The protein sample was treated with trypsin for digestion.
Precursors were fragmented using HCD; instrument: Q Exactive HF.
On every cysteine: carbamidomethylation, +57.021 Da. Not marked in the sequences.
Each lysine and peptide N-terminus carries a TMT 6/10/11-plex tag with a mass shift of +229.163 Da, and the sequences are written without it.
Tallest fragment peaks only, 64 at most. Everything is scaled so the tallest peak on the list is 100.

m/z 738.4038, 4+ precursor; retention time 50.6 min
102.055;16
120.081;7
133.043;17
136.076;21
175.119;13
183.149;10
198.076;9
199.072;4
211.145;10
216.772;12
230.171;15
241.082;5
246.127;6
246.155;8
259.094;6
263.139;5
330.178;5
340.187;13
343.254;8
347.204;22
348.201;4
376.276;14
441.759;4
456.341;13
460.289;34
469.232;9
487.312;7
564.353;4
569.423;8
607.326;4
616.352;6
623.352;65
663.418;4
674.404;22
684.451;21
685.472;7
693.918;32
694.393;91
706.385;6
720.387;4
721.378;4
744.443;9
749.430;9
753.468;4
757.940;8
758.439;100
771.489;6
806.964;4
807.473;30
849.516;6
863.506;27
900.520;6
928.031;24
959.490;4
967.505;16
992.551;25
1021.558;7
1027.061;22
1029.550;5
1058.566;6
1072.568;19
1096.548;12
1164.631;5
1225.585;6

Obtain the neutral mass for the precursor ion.
2949.586 Da. Working: subtract the proton mass 1.00728 from the m/z, then multiply by 4.

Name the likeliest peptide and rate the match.
LILDSEEKEPLEECLAYLTAR
Chance of being right: 99%

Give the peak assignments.
imm. E = 102.055, imm. C(cam) = 133.043, imm. Y = 136.076, y1 = 175.119, int. PL-28 = 183.149, int. PL = 211.145, cleaved tag = 230.171, int. EE-18 = 241.082, y2 = 246.155, int. EE = 259.094, y3-17 = 330.178, int. EPL = 340.187, b1 = 343.254, y3 = 347.204, b2 = 456.341, y4 = 460.289, int. EPLE = 469.232, int. EK = 487.312, b3 = 569.423, int. EEK = 616.352, y5 = 623.352, b4 = 684.451, b8^2+ = 693.918, y6 = 694.393, b9-18^2+ = 749.430, b5-18 = 753.468, b9^2+ = 758.439, b5 = 771.489, b10^2+ = 806.964, y7 = 807.473, b11^2+ = 863.506, b6 = 900.520, b12^2+ = 928.031, y8 = 967.505, b13^2+ = 992.551, b14^2+ = 1072.568, y9 = 1096.548, b16^2+ = 1164.631, y10 = 1225.585

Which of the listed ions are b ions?
b1, b2, b3, b4, b5, b6, b8, b9, b10, b11, b12, b13, b14 and b16.

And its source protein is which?
FAD synthase (rCG_62600, A6J6F7), residues 228 to 248; number of other genes with the same peptide: 1.

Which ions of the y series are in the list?
y1, y2, y3, y4, y5, y6, y7, y8, y9 and y10.

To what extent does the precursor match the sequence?
The calculated value is m/z 738.4016, and the resulting error is +2.9 ppm.